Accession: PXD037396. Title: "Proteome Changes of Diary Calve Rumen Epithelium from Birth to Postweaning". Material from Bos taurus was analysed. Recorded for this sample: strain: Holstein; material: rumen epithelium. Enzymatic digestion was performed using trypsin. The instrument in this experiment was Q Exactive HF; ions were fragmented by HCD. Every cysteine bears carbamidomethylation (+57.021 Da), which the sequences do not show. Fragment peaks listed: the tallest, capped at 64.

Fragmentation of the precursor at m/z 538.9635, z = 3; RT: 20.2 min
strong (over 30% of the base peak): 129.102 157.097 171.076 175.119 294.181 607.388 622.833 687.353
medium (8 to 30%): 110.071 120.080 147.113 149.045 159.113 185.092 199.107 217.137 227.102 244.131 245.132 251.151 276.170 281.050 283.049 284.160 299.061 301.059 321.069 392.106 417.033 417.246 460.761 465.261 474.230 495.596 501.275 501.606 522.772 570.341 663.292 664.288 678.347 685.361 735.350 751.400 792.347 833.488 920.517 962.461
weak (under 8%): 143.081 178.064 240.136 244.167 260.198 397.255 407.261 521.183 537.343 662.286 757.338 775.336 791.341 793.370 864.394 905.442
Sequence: IKETVDQVEELRR
Confidence: 0.95
Modifications: none
Chemical formula: C68H119N21O24
Theoretical neutral mass: 1613.8737 Da
Mass error: -3.1 ppm
Explained intensity: 23%
Protein: Cytoplasmic dynein 1 heavy chain 1 (DYNC1H1, E1BDX8)
Position in protein: 3233-3245
Precursor neutral mass: 1613.869 Da
Peaks accounted for:
175.119,y1 +R
465.261,y7^2
522.772,y8^2 +D
622.833,y10^2 +TV
687.353,y11^2 +E
751.400,y12^2 +K
685.361,y5-NH3
678.347,y11-H2O^2